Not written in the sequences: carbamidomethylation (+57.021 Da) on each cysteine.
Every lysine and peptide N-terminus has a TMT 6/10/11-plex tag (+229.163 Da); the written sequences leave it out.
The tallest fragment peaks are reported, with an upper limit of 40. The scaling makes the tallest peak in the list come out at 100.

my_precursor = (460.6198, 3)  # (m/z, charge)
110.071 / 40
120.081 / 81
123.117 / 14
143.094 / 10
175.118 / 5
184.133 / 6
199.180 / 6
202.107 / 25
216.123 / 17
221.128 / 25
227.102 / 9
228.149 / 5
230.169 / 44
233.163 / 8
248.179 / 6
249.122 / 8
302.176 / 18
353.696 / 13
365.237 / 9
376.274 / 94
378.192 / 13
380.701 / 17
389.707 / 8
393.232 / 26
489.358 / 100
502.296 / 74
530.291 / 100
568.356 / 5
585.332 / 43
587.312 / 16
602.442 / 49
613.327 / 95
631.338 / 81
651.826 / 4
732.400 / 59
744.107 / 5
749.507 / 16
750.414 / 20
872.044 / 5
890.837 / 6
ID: YHTFLLK
Estimated probability: 99%
Modifications: only the fixed ones | Mass error: -0.2 ppm | Intensity explained: 73% | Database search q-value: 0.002 | Measured neutral mass: 1378.838 Da
Peaks accounted for:
110.071 / 40 "H immonium"
120.081 / 81 "F immonium"
123.117 / 14 "?"
143.094 / 10 "?"
175.118 / 5 "?"
184.133 / 6 "?"
199.180 / 6 "?"
202.107 / 25 "?"
216.123 / 17 "?"
221.128 / 25 "int(TF-CO)"
227.102 / 9 "?"
228.149 / 5 "?"
230.169 / 44 "cleaved tag"
233.163 / 8 "?"
248.179 / 6 "?"
249.122 / 8 "int(TF)"
302.176 / 18 "?"
353.696 / 13 "?"
365.237 / 9 "a1"
376.274 / 94 "y1"
378.192 / 13 "?"
380.701 / 17 "b4-H2O 2+"
389.707 / 8 "b4 2+"
393.232 / 26 "b1"
489.358 / 100 "y2"
502.296 / 74 "a2"
530.291 / 100 "b2"
568.356 / 5 "?"
585.332 / 43 "?"
587.312 / 16 "?"
602.442 / 49 "y3"
613.327 / 95 "b3-H2O"
631.338 / 81 "b3"
651.826 / 4 "?"
732.400 / 59 "?"
744.107 / 5 "?"
749.507 / 16 "y4"
750.414 / 20 "?"
872.044 / 5 "?"
890.837 / 6 "?"

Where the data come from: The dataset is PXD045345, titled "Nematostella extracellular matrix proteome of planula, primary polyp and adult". organism=Nematostella vectensis. Sample conditions: material: decellularized mesoglea (extracellular matrix). Enzymatic digestion was performed using trypsin. Instrument: Q Exactive.